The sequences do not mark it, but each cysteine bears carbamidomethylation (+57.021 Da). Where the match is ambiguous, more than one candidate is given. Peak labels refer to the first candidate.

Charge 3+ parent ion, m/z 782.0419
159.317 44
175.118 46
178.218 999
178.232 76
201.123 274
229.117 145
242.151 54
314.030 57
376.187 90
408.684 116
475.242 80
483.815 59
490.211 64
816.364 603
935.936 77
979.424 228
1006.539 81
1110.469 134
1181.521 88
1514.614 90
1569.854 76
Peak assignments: y1 +R at 175.118; y3 +HY at 475.242; y6 +PED at 816.364; y6^2 at 408.684; y7 +Y at 979.424; y7^2 at 490.211; y8 +M at 1110.469; y9 +A at 1181.521; y12 +TTM at 1514.614; b2 +DI at 229.117; b3 +F at 376.187; a2 at 201.123
Peptide: DIFVK(gg)LTTMAMYPEDHYR (confident)
Mods: a diglycine remnant of ubiquitin on K5
Molecular formula: C105H158N26O31S2
Calculated mass: 2343.1028 Da
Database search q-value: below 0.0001

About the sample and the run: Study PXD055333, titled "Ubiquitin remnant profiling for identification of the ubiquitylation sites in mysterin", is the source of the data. Sample organism: Homo sapiens. Experimental condition: strain: HEK293T; material: cells; genotype: mysterin RING finger mutant (H4014N) overexpression; extract: K-ε-GG ubiquitin remnant peptide enrichment. Digest: trypsin. Measured on Orbitrap Fusion Lumos (HCD).